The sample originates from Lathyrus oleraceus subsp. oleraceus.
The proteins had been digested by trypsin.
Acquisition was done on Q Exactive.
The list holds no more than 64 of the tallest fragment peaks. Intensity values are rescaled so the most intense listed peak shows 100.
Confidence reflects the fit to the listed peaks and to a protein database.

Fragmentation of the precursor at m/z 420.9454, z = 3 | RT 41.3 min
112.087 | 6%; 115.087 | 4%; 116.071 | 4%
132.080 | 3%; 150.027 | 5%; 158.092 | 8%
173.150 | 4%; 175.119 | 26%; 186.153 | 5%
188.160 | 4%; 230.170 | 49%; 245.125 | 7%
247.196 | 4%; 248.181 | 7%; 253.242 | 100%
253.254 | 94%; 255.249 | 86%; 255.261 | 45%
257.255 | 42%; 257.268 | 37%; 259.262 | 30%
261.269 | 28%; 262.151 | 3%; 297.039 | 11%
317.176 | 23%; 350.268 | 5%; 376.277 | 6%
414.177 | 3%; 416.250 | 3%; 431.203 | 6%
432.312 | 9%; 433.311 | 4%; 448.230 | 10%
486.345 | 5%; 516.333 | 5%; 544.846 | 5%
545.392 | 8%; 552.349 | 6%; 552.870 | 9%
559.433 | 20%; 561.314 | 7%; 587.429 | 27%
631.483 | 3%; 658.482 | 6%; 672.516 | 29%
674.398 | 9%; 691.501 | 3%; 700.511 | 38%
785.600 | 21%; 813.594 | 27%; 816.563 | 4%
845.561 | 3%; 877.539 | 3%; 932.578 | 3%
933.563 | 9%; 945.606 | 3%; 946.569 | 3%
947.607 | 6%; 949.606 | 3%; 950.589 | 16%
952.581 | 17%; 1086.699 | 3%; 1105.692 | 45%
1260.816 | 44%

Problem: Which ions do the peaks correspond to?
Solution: y1 +R 175.12; y4 +AMA 448.23; y5 +I 561.31; y6 +L 674.40; b1 +[TMT6plex]-K[TMT6plex] 587.43; b2 +L 700.51; b3 +I 813.59; b6 +AMA 1086.70; y1-NH3 158.09; y4-NH3 431.20; a1 559.43; a2 672.52; a3 785.60; precursor 1260.82; imm(R-NH3) 112.09; intact tag 230.17

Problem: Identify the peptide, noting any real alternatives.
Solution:
- [TMT6plex]-K[TMT6plex]LIAMAR | 90%